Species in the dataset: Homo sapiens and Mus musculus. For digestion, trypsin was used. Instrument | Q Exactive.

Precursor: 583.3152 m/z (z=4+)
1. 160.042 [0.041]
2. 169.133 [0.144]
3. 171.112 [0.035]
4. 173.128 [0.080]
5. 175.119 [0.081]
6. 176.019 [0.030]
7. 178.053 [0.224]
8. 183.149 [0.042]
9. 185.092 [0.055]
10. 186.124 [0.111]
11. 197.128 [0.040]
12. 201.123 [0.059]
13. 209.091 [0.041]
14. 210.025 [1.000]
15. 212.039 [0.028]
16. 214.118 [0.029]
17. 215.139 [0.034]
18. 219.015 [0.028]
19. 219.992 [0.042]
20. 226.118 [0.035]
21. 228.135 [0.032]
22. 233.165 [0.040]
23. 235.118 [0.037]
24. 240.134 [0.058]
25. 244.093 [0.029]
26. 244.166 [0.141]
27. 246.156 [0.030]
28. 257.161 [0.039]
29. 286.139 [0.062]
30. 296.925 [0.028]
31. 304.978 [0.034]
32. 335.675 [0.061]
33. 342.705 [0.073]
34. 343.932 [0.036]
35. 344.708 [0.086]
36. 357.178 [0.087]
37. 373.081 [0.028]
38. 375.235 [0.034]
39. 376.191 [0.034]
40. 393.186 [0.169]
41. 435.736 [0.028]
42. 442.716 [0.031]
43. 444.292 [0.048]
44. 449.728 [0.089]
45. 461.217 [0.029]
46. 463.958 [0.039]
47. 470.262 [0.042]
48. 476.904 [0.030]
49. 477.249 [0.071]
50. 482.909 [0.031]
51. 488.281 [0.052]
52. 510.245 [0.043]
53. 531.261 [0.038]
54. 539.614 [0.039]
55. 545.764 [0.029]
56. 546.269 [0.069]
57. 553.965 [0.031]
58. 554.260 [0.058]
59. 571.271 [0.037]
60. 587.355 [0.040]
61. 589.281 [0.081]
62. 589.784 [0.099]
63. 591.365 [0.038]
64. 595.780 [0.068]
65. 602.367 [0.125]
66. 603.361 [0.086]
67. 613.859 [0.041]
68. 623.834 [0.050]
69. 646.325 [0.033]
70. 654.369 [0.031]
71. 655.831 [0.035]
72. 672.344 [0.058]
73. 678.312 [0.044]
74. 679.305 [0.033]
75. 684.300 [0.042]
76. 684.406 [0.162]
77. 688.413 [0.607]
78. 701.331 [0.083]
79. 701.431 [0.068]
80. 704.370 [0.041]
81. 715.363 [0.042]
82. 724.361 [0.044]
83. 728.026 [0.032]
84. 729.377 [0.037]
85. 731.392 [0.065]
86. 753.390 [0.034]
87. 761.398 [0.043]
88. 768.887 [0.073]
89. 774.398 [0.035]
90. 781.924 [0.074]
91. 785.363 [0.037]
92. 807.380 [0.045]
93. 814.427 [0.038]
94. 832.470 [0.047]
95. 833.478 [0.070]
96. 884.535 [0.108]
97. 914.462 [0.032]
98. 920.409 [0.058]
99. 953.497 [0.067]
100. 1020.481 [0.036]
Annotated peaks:
y1 175.119
y4 444.292
y5 591.365
y6 688.413
y6²⁺ 344.708
y8 884.535
b2 235.118
b5 571.271
b5²⁺ 286.139
b6²⁺ 335.675
b7 785.363
b7²⁺ 393.186
b8²⁺ 449.728
b9²⁺ 531.261
b10²⁺ 595.780
b12³⁺ 482.909
y2-NH3 257.161
Putative peptide: HPQAHVDIYEKQPVPFGLVR
Estimated confidence: confident, 99%
Modifications: none; Formula: C108H164N30O28; Calculated monoisotopic mass: 2329.2331 Da; Bonds covered: 12 of 19; Source protein: NADPH:adrenodoxin oxidoreductase, mitochondrial (FDXR, P22570); Location: 60-79; Taxon: Homo sapiens; Neutral mass: 2329.232 Da; Order taken from the database: H1-P2, Q3-H5, K11-Q12, P13-V14, G17-V19